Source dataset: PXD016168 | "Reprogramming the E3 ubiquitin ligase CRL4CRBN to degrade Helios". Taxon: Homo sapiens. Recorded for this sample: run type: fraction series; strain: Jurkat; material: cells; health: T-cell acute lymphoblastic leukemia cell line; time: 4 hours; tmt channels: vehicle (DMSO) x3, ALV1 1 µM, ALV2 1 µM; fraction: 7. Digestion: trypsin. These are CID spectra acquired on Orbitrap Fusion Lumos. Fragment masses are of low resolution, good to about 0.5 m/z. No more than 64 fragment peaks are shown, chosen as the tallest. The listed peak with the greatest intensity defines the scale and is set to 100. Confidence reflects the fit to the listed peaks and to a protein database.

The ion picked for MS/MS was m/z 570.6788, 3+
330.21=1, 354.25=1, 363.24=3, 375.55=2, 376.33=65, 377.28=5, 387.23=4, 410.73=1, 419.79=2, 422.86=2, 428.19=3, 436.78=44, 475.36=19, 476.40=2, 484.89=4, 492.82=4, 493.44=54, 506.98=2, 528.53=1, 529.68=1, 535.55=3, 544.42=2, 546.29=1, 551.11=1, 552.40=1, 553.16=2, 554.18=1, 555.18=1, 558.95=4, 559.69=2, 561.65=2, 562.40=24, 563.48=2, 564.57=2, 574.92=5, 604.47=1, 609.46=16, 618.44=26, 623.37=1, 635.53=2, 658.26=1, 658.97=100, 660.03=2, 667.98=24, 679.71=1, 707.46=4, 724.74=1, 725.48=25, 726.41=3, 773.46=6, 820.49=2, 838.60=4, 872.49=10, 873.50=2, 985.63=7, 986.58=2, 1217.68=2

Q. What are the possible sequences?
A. (tmt)-STGALNVLYSVK(tmt)
Reliability: 0.99

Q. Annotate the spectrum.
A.
363.24	y4++
376.33	y1+
377.28	y1+ iso1
387.23	b6++
436.78	b7++
475.36	y2+
476.40	y2+ iso1
493.44	b8++
544.42	y3-H2O+
562.40	y3+
563.48	y3+ iso1
574.92	b9++
609.46	b10-H2O++ or y9-H2O++
618.44	y9++ or b10++
658.97	b11-H2O++
667.98	b11++
707.46	y4-H2O+
725.48	y4+
726.41	y4+ iso1
773.46	b6+
820.49	y5-H2O+
838.60	y5+
872.49	b7+
873.50	b7+ iso1
985.63	b8+
986.58	b8+ iso1